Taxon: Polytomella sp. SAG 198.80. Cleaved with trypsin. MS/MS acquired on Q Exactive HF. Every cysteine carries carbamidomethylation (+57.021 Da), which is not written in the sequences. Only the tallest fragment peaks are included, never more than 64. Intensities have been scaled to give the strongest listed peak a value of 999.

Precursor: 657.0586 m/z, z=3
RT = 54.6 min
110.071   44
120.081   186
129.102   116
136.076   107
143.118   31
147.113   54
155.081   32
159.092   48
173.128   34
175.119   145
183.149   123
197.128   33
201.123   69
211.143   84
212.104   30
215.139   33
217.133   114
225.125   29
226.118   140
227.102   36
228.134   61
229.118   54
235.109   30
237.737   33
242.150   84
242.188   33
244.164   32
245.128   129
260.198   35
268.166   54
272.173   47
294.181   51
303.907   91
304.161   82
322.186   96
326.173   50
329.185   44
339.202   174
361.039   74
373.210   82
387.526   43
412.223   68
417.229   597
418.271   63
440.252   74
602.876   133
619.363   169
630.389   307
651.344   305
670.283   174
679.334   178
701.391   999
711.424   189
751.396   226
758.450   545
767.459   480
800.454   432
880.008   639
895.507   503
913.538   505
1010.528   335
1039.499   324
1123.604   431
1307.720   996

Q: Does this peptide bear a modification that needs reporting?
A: The answer is no.

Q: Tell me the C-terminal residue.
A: R, arginine.

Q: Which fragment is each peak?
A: 175.119 y1; 630.389 y5; 758.450 y6; 895.507 y7; 1010.528 y8; 1123.604 y9; 1307.720 y11; 767.459 y13^2; 880.008 y15^2; 619.363 y16^3; 211.143 b2; 183.149 a2; 197.128 int. TL-H2O; 201.123 int. LD-CO; 215.139 int. TL; 226.118 int. PQ; 229.118 int. LD; 242.150 int. QL; 339.202 int. PQL; 110.071 H immonium

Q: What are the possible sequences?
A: LPPQLLALLDHQTLQLR
Reliability: almost certain, 99%